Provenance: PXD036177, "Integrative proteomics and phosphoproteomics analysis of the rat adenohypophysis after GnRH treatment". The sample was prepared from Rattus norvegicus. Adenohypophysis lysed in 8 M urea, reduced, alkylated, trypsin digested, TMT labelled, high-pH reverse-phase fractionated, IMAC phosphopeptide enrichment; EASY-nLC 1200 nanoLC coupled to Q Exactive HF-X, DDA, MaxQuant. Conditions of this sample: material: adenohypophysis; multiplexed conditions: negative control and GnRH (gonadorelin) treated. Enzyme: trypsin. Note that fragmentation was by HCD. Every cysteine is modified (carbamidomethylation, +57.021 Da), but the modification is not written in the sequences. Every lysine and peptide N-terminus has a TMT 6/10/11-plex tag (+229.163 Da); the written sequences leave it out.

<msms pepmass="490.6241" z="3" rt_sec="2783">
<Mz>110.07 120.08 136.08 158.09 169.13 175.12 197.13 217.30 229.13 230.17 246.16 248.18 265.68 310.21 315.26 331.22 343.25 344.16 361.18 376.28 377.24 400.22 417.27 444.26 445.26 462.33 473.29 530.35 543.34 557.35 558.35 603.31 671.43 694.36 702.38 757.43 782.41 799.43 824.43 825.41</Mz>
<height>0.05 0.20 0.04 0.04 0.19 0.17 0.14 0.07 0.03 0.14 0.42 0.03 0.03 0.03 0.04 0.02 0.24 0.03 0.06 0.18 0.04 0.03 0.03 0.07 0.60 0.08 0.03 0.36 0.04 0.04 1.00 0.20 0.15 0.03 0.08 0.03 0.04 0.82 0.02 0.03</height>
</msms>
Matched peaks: 175.12 y1 +R, 246.16 y2 +A, 361.18 y3 +D, 603.31 y5 +IE, 702.38 y6 +V, 799.43 y7 +P, 400.22 y7^2, 331.22 b1 +T, 445.26 b2 +N, 558.35 b3 +I, 671.43 b4 +I, 158.09 y1-NH3, 229.13 y2-NH3, 344.16 y3-NH3, 782.41 y7-NH3, 417.27 a2, 530.35 a3, 169.13 int(PV-CO), 197.13 int(PV), 310.21 int(IPV), 230.17 tag ion
Best hit: TNIIPVIEDAR
Posterior probability: 90%
Other possibilities: TNIIPVLEDAR (confidence 10%)
Monoisotopic mass: 1468.8452 Da
Bonds covered: 9 of 10
Order not fixed by the main ion series: I7-E8